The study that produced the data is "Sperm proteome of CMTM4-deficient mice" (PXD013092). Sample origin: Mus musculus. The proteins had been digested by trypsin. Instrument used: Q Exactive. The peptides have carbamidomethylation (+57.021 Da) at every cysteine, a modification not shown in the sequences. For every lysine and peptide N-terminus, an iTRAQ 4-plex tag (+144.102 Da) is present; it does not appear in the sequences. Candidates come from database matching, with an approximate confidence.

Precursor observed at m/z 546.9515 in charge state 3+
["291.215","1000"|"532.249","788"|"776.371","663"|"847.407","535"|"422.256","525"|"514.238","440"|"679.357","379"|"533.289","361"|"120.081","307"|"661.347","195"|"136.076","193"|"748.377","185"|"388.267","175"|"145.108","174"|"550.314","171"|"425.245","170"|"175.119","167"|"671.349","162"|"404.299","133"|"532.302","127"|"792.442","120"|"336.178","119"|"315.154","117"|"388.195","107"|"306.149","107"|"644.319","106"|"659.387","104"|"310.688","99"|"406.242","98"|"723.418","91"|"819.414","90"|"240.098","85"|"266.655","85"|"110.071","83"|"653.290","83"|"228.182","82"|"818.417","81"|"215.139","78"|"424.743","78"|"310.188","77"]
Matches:
- QDGSPFAIEQMK [0.99]
Formula: C66[13C]6H115N17[15N]2O22S | Calculated mass: 1637.8327 Da | Cleavages seen: 8 of 11 | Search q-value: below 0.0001 | Taxon: Mus musculus | Measured neutral mass: 1637.833 Da | Order taken from the database: Q1-D2, G3-S4, P5-F6
Fragment annotation:
120.08 imm F
145.11 tag ion
291.22 y1
388.20 b2
422.26 y2
514.24 b4-H2O
532.25 b4
532.30 y3-H2O
533.29 y3-NH3
550.31 y3
661.35 y4-H2O
679.36 y4
748.38 a6
776.37 b6
792.44 y5
819.41 a7
847.41 b7